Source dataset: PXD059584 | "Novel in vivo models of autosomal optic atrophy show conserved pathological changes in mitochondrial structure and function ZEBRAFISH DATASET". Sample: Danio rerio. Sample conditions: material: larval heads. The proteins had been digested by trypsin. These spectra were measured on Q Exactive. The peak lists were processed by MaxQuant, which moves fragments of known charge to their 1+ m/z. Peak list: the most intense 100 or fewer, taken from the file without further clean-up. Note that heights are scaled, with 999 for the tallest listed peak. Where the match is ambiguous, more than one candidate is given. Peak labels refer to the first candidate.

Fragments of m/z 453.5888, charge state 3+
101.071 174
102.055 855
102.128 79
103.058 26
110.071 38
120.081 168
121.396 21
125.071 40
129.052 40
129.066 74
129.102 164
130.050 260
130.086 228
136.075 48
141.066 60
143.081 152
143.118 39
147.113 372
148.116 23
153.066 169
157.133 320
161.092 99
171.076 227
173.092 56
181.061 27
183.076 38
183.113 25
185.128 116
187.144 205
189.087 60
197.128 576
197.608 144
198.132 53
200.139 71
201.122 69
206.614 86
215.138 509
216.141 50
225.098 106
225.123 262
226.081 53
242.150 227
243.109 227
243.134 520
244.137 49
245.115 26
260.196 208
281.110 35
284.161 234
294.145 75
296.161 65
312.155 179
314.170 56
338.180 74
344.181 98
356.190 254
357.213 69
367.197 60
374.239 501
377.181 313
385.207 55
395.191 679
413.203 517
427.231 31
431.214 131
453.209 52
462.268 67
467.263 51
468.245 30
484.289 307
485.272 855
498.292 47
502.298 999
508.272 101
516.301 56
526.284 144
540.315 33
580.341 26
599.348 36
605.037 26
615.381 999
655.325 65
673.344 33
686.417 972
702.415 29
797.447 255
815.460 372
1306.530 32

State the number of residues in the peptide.
The peptide is 12 residues long.

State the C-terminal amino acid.
Lysine, i.e. K.

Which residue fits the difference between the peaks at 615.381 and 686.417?
It works out to 71.036, which fits alanine (A) (residue mass 71.037).

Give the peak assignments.
- y1, 147.113
- y2, 260.196
- y3, 374.239
- y4, 502.298
- y5, 615.381
- y6, 686.417
- y7, 815.460
- b2, 243.134
- b4, 431.214
- b6, 673.344
- y1-H2O, 129.102
- y1-NH3, 130.086
- y3-NH3, 357.213
- y4-H2O, 484.289
- y4-NH3, 485.272
- y7-H2O, 797.447
- b2-H2O, 225.123
- b3-H2O, 312.155
- b4-H2O, 413.203
- b5-H2O, 526.284
- b6-H2O, 655.325
- a1, 102.055
- a2, 215.138
- AL-CO internal, 157.133
- ST-CO internal, 161.092
- ST-H2O internal, 171.076
- LS-H2O internal, 183.113
- AL internal, 185.128
- ST internal, 189.087
- LS internal, 201.122
- LQ internal, 242.150
- QN internal, 243.109
- LEA-H2O internal, 296.161
- LEA internal, 314.170
- TLE internal, 344.181
- LQN internal, 356.190
- ALQN internal, 427.231
- imm(Q), 101.071
- a1 M+1, 103.058
- y1 M+1, 148.116
- a2 M+1, 216.141
- b2 M+1, 244.137

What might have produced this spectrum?
ELSTLEALQNLK 99%

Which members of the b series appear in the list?
b2, b4 and b6.